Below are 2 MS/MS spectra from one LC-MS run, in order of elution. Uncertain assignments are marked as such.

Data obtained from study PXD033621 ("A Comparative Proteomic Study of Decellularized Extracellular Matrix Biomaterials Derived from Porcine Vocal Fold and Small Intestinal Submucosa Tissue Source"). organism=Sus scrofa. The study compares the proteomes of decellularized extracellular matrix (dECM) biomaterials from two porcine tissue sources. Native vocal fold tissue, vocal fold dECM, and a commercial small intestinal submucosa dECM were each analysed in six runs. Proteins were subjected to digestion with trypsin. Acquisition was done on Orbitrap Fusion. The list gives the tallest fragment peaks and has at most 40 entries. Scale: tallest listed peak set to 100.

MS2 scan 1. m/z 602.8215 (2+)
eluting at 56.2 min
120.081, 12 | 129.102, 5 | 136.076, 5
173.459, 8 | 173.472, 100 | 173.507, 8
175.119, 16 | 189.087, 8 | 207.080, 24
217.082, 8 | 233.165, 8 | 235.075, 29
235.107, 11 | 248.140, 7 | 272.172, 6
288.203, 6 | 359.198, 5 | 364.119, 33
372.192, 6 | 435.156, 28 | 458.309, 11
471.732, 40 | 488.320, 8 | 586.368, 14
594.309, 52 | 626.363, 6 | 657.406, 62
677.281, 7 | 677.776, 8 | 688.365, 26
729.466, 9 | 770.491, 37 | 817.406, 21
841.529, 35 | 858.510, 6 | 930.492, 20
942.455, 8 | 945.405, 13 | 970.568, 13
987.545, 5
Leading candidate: M(+15.99)SLLGGLASSPR - possible, 50%
Observed mass: 1203.628 Da
Peaks accounted for: 175.12: y1 | 207.08: a2 | 235.08: b2 | 272.17: y2 | 594.31: parent-NH3^2 | 688.37: b7 | 970.57: y10

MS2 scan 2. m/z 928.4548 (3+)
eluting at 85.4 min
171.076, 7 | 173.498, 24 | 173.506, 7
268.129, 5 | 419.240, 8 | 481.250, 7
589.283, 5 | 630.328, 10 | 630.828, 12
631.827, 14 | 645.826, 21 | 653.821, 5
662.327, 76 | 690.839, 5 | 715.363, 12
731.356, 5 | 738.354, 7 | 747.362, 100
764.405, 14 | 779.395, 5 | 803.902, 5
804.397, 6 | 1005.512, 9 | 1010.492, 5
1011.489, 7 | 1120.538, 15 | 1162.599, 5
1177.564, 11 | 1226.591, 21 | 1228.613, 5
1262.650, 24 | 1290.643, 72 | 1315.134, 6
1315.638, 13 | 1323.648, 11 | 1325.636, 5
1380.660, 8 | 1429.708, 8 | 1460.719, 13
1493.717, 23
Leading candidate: none found
Observed mass: 2782.343 Da